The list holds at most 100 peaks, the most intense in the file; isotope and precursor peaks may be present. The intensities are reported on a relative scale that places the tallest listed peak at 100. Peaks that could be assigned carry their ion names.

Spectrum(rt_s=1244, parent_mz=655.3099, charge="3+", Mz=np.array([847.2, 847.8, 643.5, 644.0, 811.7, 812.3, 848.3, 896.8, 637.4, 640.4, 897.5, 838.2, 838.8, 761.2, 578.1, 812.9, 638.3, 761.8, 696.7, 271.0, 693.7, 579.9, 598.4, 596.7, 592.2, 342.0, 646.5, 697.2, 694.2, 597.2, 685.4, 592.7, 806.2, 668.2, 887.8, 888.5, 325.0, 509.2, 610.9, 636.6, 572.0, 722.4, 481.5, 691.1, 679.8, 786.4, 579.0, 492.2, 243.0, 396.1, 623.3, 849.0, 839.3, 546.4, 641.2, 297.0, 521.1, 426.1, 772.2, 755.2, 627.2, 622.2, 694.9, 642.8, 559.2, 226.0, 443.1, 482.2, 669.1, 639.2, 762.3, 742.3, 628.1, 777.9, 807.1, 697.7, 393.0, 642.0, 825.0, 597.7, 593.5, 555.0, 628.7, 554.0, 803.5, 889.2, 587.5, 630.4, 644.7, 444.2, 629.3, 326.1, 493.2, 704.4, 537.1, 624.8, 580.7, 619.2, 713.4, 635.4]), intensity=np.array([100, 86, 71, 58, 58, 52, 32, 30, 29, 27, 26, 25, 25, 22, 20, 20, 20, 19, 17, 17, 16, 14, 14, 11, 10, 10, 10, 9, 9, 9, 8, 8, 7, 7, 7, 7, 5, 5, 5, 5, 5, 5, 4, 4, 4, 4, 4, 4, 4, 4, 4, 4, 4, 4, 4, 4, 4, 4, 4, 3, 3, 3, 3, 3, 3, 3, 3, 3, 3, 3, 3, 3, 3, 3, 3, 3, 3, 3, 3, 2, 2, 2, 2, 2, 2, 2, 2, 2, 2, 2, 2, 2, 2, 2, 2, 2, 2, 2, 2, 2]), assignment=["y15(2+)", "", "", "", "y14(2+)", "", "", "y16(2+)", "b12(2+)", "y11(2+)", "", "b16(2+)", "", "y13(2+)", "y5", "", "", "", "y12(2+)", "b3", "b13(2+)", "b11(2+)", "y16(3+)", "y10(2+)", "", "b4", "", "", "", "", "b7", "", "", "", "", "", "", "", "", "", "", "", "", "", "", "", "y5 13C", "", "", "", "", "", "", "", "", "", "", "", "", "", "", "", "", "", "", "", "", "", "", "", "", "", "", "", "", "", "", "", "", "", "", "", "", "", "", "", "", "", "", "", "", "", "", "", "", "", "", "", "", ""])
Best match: GNVATEISTERDLGQCDR
Conf.: 99%
Mods: none
Calculated monoisotopic mass: 1962.9065 Da
Bonds covered: 11 of 17
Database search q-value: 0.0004
Organism: Homo sapiens
Measured neutral mass: 1962.908 Da
Residues the ladder does not order: G1-N2, T9-R11, G14-C16, D17-R18

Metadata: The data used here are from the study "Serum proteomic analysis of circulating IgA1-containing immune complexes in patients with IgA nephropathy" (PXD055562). Derived from Homo sapiens. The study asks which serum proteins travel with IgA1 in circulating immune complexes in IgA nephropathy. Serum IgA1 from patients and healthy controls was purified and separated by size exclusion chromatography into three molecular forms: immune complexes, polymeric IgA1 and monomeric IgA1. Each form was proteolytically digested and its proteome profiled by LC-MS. For digestion, trypsin was used. The mass spectrometer used for acquisition was LTQ Orbitrap Velos. Expect fragment mass errors of up to 0.5 m/z.